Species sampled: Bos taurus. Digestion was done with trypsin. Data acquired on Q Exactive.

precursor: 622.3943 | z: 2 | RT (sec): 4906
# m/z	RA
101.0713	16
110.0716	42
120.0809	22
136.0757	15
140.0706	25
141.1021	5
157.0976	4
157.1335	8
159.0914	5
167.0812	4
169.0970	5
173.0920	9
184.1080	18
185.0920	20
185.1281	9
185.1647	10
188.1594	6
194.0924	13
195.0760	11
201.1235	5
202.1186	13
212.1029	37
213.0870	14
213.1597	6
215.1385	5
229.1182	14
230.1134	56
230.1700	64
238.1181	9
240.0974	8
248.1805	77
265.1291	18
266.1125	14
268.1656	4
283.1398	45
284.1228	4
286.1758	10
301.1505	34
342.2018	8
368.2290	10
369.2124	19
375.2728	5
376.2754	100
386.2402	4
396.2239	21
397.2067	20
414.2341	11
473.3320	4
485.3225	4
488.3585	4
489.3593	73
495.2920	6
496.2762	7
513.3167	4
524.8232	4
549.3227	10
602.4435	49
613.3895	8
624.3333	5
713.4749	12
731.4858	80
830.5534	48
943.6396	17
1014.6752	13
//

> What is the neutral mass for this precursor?
That works out to 1242.774 Da: (m/z − 1.00728) × 2.

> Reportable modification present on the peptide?
Yes, specifically a TMT 6/10/11-plex tag on K9.

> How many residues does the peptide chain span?
9 residues.

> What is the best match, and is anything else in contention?
QTALVELLK[TMT6plex]
How sure: high, 99%
Next best: none

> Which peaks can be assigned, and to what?
a1+ (101.0713); int. AL-CO (157.1335); int. TA (173.0920); int. AL (185.1281); int. LV-CO (185.1647); int. VE-CO (201.1235); a2+ (202.1186); b2-H2O+ (212.1029); b2-NH3+ (213.0870); int. LV (213.1597); int. VE (229.1182); b2+ (230.1134); intact tag (230.1700); int. TAL-H2O (268.1656); b3-H2O+ (283.1398); b3-NH3+ (284.1228); int. TAL (286.1758); b3+ (301.1505); int. LVE (342.2018); y1+ (376.2754); a4+ (386.2402); b4-H2O+ (396.2239); b4-NH3+ (397.2067); b4+ (414.2341); y2+ (489.3593); b5-H2O+ (495.2920); b5-NH3+ (496.2762); y3+ (602.4435); parent-H2O++ (613.3895); b6-H2O+ (624.3333); y4-H2O+ (713.4749); y4+ (731.4858); y5+ (830.5534); y6+ (943.6396); y7+ (1014.6752)